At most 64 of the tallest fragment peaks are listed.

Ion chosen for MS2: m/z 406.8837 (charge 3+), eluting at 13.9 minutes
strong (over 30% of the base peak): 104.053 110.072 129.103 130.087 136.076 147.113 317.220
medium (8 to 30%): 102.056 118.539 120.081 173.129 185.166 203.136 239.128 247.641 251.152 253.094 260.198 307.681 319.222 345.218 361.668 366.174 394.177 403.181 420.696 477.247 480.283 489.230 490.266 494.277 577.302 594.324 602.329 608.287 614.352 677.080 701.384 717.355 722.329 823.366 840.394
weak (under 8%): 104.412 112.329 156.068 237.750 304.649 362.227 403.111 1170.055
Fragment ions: y1 147.113 | y2 260.198 | y3 317.220 | y4 480.283 | y5 594.324 | y7 840.394 | y8²⁺ 489.230 | b4 494.277 | b4²⁺ 247.641 | y1-H2O 129.103 | y1-NH3 130.087 | y5-NH3 577.302 | y7-NH3 823.366 | b4-NH3 477.247 | b4-NH3²⁺ 239.128 | b5-NH3 608.287 | b5-NH3²⁺ 304.649 | b6-NH3 722.329 | b6-NH3²⁺ 361.668 | int IH 251.152 | int HD 253.094 | Imm-M 104.053 | Imm-H 110.072 | Imm-Y 136.076
Call: KIHDMNYGLK
Posterior probability: 99%
Matched intensity: 74%; Cleavages seen: 8 of 9; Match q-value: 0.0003; Source protein: ATP-dependent RNA helicase MSS116, mitochondrial (MSS116, P15424); Observed mass: 1217.629 Da; Order taken from the database: K1-I2

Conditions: The sample comes from Saccharomyces cerevisiae. Conditions of this sample: material: mitochondria; genotype: wild type; method: Orbitrap Exploris 480, DDA positive mode. Peptides were generated by digestion with trypsin. Ions fragmented via HCD.